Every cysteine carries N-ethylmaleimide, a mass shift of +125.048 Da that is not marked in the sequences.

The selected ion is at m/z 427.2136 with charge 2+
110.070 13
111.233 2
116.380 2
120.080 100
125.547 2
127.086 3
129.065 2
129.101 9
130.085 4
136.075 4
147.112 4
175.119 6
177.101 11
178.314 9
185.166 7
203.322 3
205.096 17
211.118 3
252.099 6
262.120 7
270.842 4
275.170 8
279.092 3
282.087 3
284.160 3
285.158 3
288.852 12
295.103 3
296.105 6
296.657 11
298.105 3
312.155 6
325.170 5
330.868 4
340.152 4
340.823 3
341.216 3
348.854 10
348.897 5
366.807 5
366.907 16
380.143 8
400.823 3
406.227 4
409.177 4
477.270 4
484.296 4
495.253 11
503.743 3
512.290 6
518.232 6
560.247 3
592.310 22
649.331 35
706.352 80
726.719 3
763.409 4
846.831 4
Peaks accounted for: 147.11 y(1) +K, 275.17 y(3) +GA, 495.25 y(5) +GY, 592.31 y(6) +P, 296.66 y(6)++, 649.33 y(7) +G, 325.17 y(7)++, 706.35 y(8) +G, 205.10 b(2) +FG, 262.12 b(3) +G, 129.10 y(1)-H2O, 130.09 y(1)-NH3, 177.10 a(2), 129.07 int(GA), 120.08 imm(F), 136.08 imm(Y)
Sequence: FGGPGYGAK
Probability: 99%
Elemental formula: C40H56N10O11; Calculated mass: 852.4130 Da; Precursor error: -0.4 ppm; Intensity explained: 61%; Backbone bonds with an ion: 6 of 8; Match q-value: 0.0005; Measured neutral mass: 852.413 Da; Peptide ends: one end was not made by the enzyme; Residues the ladder does not order: G5-Y6, G7-A8

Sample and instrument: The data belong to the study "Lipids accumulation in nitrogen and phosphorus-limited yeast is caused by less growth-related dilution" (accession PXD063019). Species in the dataset: Yarrowia lipolytica and Rhodotorula toruloides. Recorded for this sample: strain: IFO0880; material: cells; method: label-free data-dependent acquisition, Orbitrap Fusion Lumos. The proteins had been digested by trypsin. The technique used to fragment the peptides was HCD.